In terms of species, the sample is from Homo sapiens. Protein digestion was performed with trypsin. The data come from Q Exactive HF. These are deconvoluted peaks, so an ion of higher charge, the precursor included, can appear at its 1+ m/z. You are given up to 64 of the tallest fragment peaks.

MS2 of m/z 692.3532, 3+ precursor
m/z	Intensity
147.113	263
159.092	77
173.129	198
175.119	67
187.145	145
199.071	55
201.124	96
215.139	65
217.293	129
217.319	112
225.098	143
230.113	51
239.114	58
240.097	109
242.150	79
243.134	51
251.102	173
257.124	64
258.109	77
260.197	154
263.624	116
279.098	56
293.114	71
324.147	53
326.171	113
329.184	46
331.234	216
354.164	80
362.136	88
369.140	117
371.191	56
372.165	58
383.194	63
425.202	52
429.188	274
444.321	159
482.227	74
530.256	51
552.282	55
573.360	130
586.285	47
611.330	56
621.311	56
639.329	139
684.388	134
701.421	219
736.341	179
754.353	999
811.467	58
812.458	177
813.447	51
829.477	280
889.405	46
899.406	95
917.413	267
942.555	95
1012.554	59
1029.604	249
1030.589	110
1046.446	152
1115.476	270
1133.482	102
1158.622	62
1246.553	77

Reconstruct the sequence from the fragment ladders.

The precursor sits at m/z 692.3532 with charge 3+, so the neutral mass is 2074.038 Da.

y ions: C-terminus first, starting mass water plus a proton (19.018):
y1 147.113: +128.095 = K
y2 260.197: +113.084 = L/I
y3 331.234: +71.037 = A
y4 444.321: +113.087 = L/I
y5 573.360: +129.039 = E
y6 701.421: +128.061 = Q
y7 829.477: +128.056 = Q
y8 942.555: +113.078 = L/I
y9 1029.604: +87.049 = S
How far from the last y ion to MH+? 1045.44 = a gap of unknown composition

b series from the N-terminal end, starting value H+ (1.007):
b2 225.098: +224.091 = perhaps H + S (order unknown)
b3 372.165: +147.067 = F
b4 429.188: +57.023 = G
b6 639.329: +210.141 = perhaps L/I + P (order unknown)
b7 754.353: +115.024 = D
b8 917.413: +163.060 = Y
b9 1046.446: +129.033 = E
b10 1133.482: +87.036 = S
b11 1246.553: +113.071 = L/I

Together the steps give <224.091>FG<210.141>DYESLQQELALK, with each open stretch written as its mass. Read L as L or I.

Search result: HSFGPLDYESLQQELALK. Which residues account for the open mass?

HS accounts for the 224.091 gap (calc. 224.091).
PL accounts for the 210.141 gap (calc. 210.137).
The peptide's calculated mass is 2074.037 Da.

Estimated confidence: high
Peak identities: 147.113 y1; 260.197 y2; 331.234 y3; 444.321 y4; 573.360 y5; 701.421 y6; 829.477 y7; 942.555 y8; 1029.604 y9; 1158.622 y10; 225.098 b2; 372.165 b3; 429.188 b4; 263.624 b5++; 639.329 b6; 754.353 b7; 917.413 b8; 1046.446 b9; 1133.482 b10; 1246.553 b11; 684.388 y6-NH3; 811.467 y7-H2O; 812.458 y7-NH3; 1012.554 y9-NH3; 621.311 b6-H2O; 736.341 b7-H2O; 899.406 b8-H2O; 1115.476 b10-H2O; 611.330 a6; 173.129 internal SL-CO; 201.124 internal SL; 215.139 internal EL-CO; 230.113 internal QE-CO; 240.097 internal QE-H2O; 242.150 internal LQ; 243.134 internal EL; 251.102 internal DY-CO; 257.124 internal QQ; 258.109 internal QE; 279.098 internal DY; 293.114 internal YE; 326.171 internal PLD; 329.184 internal SLQ; 371.191 internal QEL; 383.194 internal GPLD